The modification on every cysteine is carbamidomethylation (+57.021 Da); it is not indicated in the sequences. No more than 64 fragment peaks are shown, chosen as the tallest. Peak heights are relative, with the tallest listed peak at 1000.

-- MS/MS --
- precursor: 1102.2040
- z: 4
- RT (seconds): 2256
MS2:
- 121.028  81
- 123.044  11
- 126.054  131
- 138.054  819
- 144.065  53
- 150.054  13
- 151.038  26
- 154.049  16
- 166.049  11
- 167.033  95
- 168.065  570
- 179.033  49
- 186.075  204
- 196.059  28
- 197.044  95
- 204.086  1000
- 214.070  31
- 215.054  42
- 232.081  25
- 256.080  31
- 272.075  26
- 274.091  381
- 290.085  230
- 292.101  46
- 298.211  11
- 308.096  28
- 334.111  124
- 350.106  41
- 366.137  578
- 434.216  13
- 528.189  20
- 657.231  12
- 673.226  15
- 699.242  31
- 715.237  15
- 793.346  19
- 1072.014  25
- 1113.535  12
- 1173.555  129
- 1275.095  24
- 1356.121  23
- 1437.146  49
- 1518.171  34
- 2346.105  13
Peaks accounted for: none
Proposed peptide: unidentified
Measured neutral mass: 4404.787 Da

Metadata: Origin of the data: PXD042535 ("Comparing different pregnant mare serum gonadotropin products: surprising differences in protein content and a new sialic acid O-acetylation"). Taxonomy: Equus caballus. Enzyme used for proteolysis: trypsin. What were the spectra measured on? Q Exactive.